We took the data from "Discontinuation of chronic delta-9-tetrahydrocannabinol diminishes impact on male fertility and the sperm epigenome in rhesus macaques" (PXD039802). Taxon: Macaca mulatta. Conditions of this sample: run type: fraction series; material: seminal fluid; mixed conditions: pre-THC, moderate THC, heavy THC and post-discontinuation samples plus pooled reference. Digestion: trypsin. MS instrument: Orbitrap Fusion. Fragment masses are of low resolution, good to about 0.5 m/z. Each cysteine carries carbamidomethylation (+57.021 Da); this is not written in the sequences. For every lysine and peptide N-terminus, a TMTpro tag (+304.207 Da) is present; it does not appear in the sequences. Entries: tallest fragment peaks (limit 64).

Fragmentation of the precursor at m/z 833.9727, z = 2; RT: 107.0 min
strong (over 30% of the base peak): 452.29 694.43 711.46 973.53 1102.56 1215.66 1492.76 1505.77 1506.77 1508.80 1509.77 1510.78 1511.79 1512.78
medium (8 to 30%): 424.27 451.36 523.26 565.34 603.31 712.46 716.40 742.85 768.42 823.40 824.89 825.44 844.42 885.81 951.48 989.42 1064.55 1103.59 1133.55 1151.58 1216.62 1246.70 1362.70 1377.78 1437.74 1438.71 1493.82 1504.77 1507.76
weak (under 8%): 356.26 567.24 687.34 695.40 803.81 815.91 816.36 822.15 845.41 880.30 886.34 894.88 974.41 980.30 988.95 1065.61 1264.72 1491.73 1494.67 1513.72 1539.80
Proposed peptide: FIEEQLSLLDR
Match confidence: very strong
Calculated monoisotopic mass: 1665.9262 Da | Matched intensity: 46%
Peaks accounted for:
| m/z | ion |
|---|---|
| 424.27 | a1 |
| 452.29 | b1 |
| 565.34 | b2 |
| 603.31 | y5 |
| 694.43 | b3 |
| 695.40 | b3 isotope |
| 716.40 | y6 |
| 823.40 | b4 |
| 824.89 | prec-H2O++ |
| 844.42 | y7 |
| 845.41 | y7 isotope |
| 951.48 | b5 |
| 973.53 | y8 |
| 974.41 | y8 isotope |
| 1064.55 | b6 |
| 1065.61 | b6 isotope |
| 1102.56 | y9 |
| 1103.59 | y9 isotope |
| 1133.55 | b7-H2O |
| 1151.58 | b7 |
| 1215.66 | y10 |
| 1216.62 | y10 isotope |
| 1246.70 | b8-H2O |
| 1264.72 | b8 |
| 1377.78 | b9 |
| 1492.76 | b10 |
| 1493.82 | b10 isotope |